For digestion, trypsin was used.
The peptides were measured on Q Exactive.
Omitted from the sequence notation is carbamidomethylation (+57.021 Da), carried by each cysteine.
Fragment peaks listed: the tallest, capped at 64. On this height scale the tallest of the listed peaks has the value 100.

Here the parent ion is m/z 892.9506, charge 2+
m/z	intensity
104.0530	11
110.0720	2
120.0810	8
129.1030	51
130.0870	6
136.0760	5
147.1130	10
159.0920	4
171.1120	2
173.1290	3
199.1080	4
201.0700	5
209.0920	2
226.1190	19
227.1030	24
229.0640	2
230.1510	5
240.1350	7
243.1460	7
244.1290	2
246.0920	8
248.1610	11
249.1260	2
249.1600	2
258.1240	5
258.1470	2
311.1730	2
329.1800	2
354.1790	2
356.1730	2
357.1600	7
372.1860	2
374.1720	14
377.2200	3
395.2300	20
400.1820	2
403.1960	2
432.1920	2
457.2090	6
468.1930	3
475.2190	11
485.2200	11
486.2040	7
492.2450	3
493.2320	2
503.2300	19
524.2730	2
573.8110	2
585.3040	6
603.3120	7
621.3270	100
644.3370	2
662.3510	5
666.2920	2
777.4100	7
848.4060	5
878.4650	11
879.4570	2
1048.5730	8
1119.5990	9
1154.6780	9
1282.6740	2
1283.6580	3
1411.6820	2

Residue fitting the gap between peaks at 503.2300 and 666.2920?
Difference 163.0620, in line with tyrosine (Y) (residue mass 163.0633).

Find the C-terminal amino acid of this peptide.
K, lysine.

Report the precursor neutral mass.
Mass (neutral) 1783.887 Da, computed as (m/z − 1.00728) × 2.

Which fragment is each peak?
y1+ +K (147.11); y2+ +T (248.16); y3+ +F (395.23); y4+ +E (524.27); y5+ +P (621.33); y7+ +GV (777.41); y8+ +T (878.47); y10+ +GI (1048.57); y11+ +A (1119.60); y12+ +Y (1282.67); b2+ +MN (246.09); b4+ +KE (503.23); b5+ +Y (666.29); y1-H2O+ (129.10); y1-NH3+ (130.09); y2-H2O+ (230.15); y3-H2O+ (377.22); y5-H2O+ (603.31); b2-NH3+ (229.06); b3-H2O+ (356.17); b3-NH3+ (357.16); b4-H2O+ (485.22); b4-NH3+ (486.20); int(GI) (171.11); int(PE-CO) (199.11); int(PE-H2O) (209.09); int(PE) (227.10); int(KE-H2O) (240.14); int(NK) (243.15); int(FT) (249.13); int(KE) (258.15); int(GITG) (329.18); int(NKE-H2O) (354.18); int(NKE) (372.19); int(PEF) (374.17); int(PEFT) (475.22); int(KEYA) (492.25); imm(M) (104.05); imm(F) (120.08); imm(Y) (136.08)

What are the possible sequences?
MNKEYAGITGVPEFTK (very high, 99%)